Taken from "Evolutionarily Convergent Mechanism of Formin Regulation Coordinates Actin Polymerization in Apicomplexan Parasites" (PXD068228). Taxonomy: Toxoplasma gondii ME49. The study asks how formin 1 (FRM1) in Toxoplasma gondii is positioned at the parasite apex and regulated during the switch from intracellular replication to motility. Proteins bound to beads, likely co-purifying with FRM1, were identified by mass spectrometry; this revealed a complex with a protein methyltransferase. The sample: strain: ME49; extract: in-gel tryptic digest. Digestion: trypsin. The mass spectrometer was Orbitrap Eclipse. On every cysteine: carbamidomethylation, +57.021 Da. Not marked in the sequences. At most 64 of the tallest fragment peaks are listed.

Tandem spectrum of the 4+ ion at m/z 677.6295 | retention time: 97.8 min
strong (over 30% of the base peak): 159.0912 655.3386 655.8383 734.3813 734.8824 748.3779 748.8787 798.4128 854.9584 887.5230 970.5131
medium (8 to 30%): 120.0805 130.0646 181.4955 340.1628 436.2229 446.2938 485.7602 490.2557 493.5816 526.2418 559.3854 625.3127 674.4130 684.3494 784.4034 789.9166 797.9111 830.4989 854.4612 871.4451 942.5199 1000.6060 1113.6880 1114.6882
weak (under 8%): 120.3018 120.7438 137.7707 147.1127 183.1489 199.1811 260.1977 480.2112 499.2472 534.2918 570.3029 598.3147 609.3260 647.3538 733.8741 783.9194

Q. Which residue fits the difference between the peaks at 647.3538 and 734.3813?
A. The spacing of 87.0275 matches serine (S), whose residue mass is 87.0320.

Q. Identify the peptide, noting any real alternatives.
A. YRVEVSHVPAGNWVLIGGVDLSVLK
Confidence in the match: confident
Not ruled out: nothing close

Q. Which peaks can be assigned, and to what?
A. y1 (147.1127), imm(W) (159.0912), y2 (260.1977), PAGN internal (340.1628), b7 2+ (436.2229), y4 (446.2938), b8 2+ (485.7602), b13 3+ (499.2472), PAGNW internal (526.2418), b9 2+ (534.2918), y5 (559.3854), b11 2+ (598.3147), PAGNWV internal (625.3127), b5 (647.3538), b12 2+ (655.3386), b12 2+ iso1 (655.8383), y6 (674.4130), b6 (734.3813), b13 2+ (748.3779), b13 2+ iso1 (748.8787), b14 2+ (797.9111), b14 2+ iso1 (798.4128), y8 (830.4989), b15 2+ (854.4612), b7 (871.4451), y9 (887.5230), a8 (942.5199), b8 (970.5131), y10 (1000.6060), y11 (1113.6880), y11 iso1 (1114.6882)

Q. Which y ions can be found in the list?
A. y1, y2, y4, y5, y6, y8, y9, y10 and y11.